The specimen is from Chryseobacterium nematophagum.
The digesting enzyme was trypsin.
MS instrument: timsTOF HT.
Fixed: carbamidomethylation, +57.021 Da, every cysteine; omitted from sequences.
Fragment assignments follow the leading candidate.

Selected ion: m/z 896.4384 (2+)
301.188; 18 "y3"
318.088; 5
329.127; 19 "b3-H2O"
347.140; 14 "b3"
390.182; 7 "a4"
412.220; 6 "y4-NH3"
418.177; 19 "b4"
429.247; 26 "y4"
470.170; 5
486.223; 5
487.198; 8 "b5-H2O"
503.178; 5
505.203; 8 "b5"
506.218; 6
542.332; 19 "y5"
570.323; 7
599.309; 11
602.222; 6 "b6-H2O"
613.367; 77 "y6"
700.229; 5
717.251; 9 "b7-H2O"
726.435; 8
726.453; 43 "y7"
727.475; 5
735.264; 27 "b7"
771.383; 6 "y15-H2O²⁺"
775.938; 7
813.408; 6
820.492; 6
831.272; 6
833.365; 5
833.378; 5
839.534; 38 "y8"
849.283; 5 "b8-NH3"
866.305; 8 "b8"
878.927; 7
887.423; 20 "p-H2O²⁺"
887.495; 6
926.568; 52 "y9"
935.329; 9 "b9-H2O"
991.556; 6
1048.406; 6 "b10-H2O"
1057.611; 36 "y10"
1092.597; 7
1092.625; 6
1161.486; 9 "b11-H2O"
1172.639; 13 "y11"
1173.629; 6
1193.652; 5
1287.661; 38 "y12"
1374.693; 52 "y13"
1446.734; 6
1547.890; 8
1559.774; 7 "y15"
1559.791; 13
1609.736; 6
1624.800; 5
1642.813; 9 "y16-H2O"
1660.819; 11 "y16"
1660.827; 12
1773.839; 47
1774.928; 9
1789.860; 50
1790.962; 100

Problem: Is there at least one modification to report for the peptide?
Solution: No modification to report.

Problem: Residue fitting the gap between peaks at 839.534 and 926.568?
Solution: The step is 87.034; serine (S) has residue mass 87.032 and matches it.

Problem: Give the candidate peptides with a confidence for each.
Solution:
1. MTNASDDMSLLAIQGPK: confident, 99%

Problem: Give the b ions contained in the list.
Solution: b3, b4, b5, b7 and b8.

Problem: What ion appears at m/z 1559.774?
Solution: For m/z 1559.774, the assignment is y15: the last 15 residues (NASDDMSLLAIQGPK), charge 1+.

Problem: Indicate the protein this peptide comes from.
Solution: Aminomethyltransferase (gcvT, A0A3M7LE30), residues 133 to 149.